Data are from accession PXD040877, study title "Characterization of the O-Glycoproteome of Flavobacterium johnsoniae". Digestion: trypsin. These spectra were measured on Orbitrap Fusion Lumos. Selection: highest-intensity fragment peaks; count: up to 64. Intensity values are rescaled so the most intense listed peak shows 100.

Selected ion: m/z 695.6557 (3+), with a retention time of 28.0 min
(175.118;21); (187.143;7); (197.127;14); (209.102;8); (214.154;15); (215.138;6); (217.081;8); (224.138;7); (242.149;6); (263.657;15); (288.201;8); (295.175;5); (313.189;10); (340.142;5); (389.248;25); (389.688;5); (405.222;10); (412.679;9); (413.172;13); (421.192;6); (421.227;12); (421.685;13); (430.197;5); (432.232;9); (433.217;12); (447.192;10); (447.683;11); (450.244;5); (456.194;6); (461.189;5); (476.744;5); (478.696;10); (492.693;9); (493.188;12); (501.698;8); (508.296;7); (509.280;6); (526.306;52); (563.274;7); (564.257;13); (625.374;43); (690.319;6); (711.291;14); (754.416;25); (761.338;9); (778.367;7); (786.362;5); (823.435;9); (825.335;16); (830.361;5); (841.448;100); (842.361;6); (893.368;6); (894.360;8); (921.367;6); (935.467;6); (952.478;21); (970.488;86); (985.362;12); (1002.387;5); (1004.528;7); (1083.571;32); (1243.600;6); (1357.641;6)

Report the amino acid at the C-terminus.
Arginine, R.

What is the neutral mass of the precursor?
(m/z − 1.00728) × 3 = 2083.945 Da.

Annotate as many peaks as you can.
  175.12 y1
  187.14 internal TL-CO
  197.13 internal TL-H2O
  209.10 internal AH
  214.15 a2
  215.14 internal TL
  217.08 internal ES
  224.14 b2-H2O
  242.15 b2
  263.66 y4^2
  288.20 y2
  295.18 b3-H2O
  340.14 internal AHM
  389.25 y3
  412.68 b7-H2O^2
  413.17 b7-NH3^2
  421.23 y7^2
  421.69 b7^2
  432.23 b4-H2O
  433.22 b4-NH3
  450.24 b4
  476.74 y8-H2O^2
  492.69 b8-H2O^2
  493.19 b8-NH3^2
  501.70 b8^2
  508.30 y4-H2O
  509.28 y4-NH3
  526.31 y4
  563.27 b5-H2O
  564.26 b5-NH3
  625.37 y5
  711.29 b6-NH3
  754.42 y6
  778.37 b7-CH4SO
  823.44 y7-H2O
  825.34 b7-NH3
  841.45 y7
  842.36 b7
  952.48 y8-H2O
  970.49 y8
  985.36 b8-NH3
  1002.39 b8
  1083.57 y9
  1243.60 y10
  1357.64 y11

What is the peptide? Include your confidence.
{"QLAHMM[Oxidation]NC[Carbamidomethyl]LESEVHTLR": "confident"}

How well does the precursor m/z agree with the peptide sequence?
The calculated m/z equals 695.6607; accordingly, the error equals -7.1 ppm.

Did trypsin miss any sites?
Zero.

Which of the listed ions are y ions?
y1, y2, y3, y4, y5, y6, y7, y8, y9, y10 and y11.

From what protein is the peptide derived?
Carbamoyl-phosphate synthase, large subunit (carB, A5FNT7), residues 500 to 516.